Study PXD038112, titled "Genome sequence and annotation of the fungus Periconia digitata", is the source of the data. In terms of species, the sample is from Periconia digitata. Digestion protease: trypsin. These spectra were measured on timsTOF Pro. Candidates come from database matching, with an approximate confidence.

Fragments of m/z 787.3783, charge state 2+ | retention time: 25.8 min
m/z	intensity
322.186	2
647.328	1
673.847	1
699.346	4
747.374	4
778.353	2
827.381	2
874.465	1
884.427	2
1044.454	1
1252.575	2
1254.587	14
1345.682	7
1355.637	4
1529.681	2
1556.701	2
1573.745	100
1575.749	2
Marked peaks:
y2	322.19
y6	747.37
b7	827.38
y7	884.43
y8	1044.45
b11	1252.58
y10	1254.59
y11	1355.64
parent	1573.75
Proposed sequence: FATPIC(+57.02)HPNVDFR
How sure: confident
Modified residues: carbamidomethylation on C6; Formula: C71H104N20O19S; Monoisotopic mass: 1572.7507 Da; Precursor mass error: -5.5 ppm; Bond coverage: 6 of 12; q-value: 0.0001; Protein: UBC core domain-containing protein (PDIGIT_LOCUS14186, A0A9W4XRJ3); Location: 80-92; Taxon: Periconia digitata; Neutral mass: 1572.742 Da